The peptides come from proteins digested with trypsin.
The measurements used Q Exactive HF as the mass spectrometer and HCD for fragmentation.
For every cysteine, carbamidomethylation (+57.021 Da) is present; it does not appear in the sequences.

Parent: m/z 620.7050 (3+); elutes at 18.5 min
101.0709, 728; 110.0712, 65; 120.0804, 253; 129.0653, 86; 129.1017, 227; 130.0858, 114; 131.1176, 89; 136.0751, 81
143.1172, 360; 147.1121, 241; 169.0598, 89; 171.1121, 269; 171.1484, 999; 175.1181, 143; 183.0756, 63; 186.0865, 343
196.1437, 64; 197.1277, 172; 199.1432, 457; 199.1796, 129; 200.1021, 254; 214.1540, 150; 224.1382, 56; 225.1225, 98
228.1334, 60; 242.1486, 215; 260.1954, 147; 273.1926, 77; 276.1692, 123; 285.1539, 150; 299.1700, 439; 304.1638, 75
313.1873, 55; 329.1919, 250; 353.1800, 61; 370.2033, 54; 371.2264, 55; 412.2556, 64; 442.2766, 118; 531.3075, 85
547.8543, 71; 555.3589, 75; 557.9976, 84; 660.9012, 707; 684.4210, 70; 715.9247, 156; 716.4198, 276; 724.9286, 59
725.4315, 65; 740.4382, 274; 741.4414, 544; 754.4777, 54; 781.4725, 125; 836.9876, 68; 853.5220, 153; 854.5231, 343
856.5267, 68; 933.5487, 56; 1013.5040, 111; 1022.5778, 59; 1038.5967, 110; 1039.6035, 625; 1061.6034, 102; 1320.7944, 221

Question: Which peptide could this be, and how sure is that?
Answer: VAQLQPEALRPLGVQLK, probability 99%

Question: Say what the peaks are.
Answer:
m/z 101.0709: immonium Q
m/z 129.1017: y1-H2O
m/z 130.0858: y1-NH3
m/z 143.1172: a2
m/z 147.1121: y1
m/z 171.1121: b2
m/z 260.1954: y2
m/z 285.1539: int(GVQ)
m/z 299.1700: b3
m/z 313.1873: int(AQL)
m/z 371.2264: y3-NH3
m/z 412.2556: b4
m/z 547.8543: y10++
m/z 660.9012: y12++
m/z 715.9247: y13-H2O++
m/z 716.4198: y13-NH3++
m/z 724.9286: y13++
m/z 725.4315: y13++ M+1
m/z 754.4777: y7
m/z 781.4725: y14++
m/z 836.9876: y15-NH3++
m/z 1320.7944: y12